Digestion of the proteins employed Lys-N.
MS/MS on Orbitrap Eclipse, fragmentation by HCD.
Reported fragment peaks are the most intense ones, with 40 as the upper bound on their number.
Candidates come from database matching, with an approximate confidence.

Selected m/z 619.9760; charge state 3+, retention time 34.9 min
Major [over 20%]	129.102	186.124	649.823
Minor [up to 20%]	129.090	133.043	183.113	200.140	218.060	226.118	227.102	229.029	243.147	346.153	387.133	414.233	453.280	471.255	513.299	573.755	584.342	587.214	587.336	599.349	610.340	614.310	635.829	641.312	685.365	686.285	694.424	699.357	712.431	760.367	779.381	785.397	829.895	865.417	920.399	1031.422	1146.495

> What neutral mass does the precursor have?
Subtract 1.00728 from the m/z and multiply the result by 3: 1856.906 Da.

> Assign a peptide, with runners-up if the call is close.
#1 KAVGDKLPEC(cam)EAVC(cam)GKP - 99%

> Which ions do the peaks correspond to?
| m/z | ion |
|---|---|
| 649.823 | b12^2+ |
| 1146.495 | y10 |
| 346.153 | internal-C(cam)GK |
| 699.357 | b13^2+ |
| 614.310 | b11^2+ |
| 712.431 | b7 |
| 587.214 | internal-PEC(cam)EA |
| 1031.422 | y9-18 |
| 599.349 | b6 |
| 133.043 | immonium C(cam) |
| 686.285 | internal-PEC(cam)EAV |
| 694.424 | b7-18 |
| 200.140 | b2 |
| 829.895 | y15^2+ |
| 920.399 | y8 |
| 573.755 | y10^2+ |
| 471.255 | b5 |
| 641.312 | b12-17^2+ |
| 387.133 | internal-PEC(cam) |
| 414.233 | internal-GDKL |
| 760.367 | y7 |
| 183.113 | b2-17 |
| 865.417 | y16^2+ |
| 779.381 | b14^2+ |

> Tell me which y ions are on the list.
y7, y8, y10, y15 and y16.

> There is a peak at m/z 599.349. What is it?
m/z 599.349 is b6: the first 6 residues (KAVGDK), charge 1+.

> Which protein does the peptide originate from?
Haptoglobin (HP, P00738), residues 136 to 152 (other genes whose proteins hold it: 1).